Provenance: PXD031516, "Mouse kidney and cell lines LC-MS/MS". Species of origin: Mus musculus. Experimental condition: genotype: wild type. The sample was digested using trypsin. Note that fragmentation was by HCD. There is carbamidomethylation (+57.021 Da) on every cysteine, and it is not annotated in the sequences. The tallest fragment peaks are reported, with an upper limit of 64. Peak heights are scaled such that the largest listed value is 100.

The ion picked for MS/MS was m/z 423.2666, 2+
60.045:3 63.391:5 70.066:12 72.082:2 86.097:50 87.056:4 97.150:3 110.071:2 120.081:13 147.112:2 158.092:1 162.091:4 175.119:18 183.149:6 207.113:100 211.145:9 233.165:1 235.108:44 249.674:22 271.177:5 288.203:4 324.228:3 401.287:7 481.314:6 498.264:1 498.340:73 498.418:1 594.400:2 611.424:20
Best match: SFLPLLR
Match probability: 50%
Other contenders: SFIPLLR - 50%
These differ only by I and L, which have the same mass.
Neutral mass: 844.519 Da
Assigned peaks (top candidate): 207.113 (a2), 498.340 (y4), 86.097 (imm(L/I)), 235.108 (b2), 249.674 (y4^2), 611.424 (y5), 175.119 (y1), 120.081 (imm(F)), 70.066 (imm(P)), 211.145 (int LP), 401.287 (y3), 183.149 (int LP-CO), 481.314 (y4-NH3), 271.177 (y2-NH3), 288.203 (y2), 60.045 (a1), 324.228 (int LPL), 594.400 (y5-NH3), 158.092 (y1-NH3)